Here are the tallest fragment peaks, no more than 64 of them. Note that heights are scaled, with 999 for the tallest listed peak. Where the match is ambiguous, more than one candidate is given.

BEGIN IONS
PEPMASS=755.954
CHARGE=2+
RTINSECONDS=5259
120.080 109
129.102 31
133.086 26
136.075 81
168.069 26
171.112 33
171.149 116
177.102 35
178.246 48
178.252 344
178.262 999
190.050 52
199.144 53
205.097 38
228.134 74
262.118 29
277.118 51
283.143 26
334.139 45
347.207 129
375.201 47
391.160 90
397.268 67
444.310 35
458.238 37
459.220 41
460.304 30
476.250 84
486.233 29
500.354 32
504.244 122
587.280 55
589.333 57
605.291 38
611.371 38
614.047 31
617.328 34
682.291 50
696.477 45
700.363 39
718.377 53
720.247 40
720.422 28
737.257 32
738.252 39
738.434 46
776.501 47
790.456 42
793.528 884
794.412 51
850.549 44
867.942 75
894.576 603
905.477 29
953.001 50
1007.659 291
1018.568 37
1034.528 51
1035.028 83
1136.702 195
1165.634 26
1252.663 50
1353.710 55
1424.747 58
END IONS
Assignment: LGGFEITPPVVLRL (99%)
Modifications: none
Molecular formula: C72H119N17O18
Calculated mass: 1509.8919 Da
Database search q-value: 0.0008
Protein: Nucleophosmin (NPM1, P06748)
Taxon: Homo sapiens
Precursor neutral mass: 1509.893 Da
Residues the ladder does not order: L1-G2, P9-V10, V11-L14
Peak assignments: 120.080 [imm. F] | 171.112 [b2] | 171.149 [internal VV-CO] | 177.102 [internal GF-CO] | 199.144 [internal VV] | 205.097 [internal GF] | 228.134 [b3] | 262.118 [internal GGF] | 277.118 [internal FE] | 334.139 [internal GFE] | 347.207 [a4] | 375.201 [b4] | 391.160 [internal GGFE] | 397.268 [y7++] | 476.250 [a5] | 486.233 [b5-H2O] | 500.354 [y4] | 504.244 [b5] | 589.333 [a6] | 617.328 [b6] | 696.477 [y6] | 700.363 [b7-H2O] | 718.377 [b7] | 776.501 [y7-NH3] | 793.528 [y7] | 894.576 [y8] | 1007.659 [y9] | 1136.702 [y10]

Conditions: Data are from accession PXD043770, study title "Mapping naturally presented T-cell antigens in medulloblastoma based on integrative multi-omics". The sample is from Homo sapiens. Sample conditions: material: brain tumor tissue; clinical group: medulloblastoma; extract: HLA class II immunoprecipitation (Tü39 and L243). No protease digestion was performed before the peptides were measured. Precursors were fragmented using HCD; instrument: Orbitrap Fusion Lumos.